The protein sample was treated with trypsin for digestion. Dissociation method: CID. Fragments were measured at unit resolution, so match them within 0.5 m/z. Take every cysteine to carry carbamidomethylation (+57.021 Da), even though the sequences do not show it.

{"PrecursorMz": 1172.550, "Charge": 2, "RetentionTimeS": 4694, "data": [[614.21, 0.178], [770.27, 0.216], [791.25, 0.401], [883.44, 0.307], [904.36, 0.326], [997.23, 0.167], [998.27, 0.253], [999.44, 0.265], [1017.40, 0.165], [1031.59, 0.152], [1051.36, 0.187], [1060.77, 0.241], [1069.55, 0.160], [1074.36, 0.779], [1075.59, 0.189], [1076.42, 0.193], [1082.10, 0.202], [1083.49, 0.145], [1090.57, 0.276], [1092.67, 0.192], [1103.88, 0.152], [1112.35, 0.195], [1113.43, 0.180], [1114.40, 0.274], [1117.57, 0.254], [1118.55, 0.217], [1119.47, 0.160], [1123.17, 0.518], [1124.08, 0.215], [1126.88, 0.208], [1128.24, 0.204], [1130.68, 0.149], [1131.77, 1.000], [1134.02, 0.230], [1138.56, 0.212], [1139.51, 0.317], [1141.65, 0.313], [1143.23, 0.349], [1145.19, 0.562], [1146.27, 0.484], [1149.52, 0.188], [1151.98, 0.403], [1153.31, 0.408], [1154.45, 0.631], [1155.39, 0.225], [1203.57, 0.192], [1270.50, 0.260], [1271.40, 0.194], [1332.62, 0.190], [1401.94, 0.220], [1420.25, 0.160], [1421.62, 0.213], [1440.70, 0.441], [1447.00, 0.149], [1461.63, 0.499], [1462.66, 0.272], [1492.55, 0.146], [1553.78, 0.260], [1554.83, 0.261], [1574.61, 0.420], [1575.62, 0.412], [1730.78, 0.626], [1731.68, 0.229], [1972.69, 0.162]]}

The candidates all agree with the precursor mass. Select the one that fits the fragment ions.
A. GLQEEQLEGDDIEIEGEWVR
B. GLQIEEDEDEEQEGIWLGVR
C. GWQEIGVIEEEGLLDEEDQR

Chosen: C (GWQEIGVIEEEGLLDEEDQR). Matched b and y ions stand at 2 for A, 0 for B and 18 for C.

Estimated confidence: 99%
Identified fragments:
y9: 1074.36
y15: 1730.78
y12: 1461.63
b13: 1440.70
y13: 1574.61
y13 isotope: 1575.62
y6: 791.25
y7: 904.36
b10: 1141.65
b8: 883.44
y12 isotope: 1462.66
y8-H2O: 999.44
b14 isotope: 1554.83
b14: 1553.78
b11: 1270.50
y15 isotope: 1731.68
b7: 770.27
b11 isotope: 1271.40
y10: 1203.57
y11: 1332.62
b5: 614.21
y8: 1017.40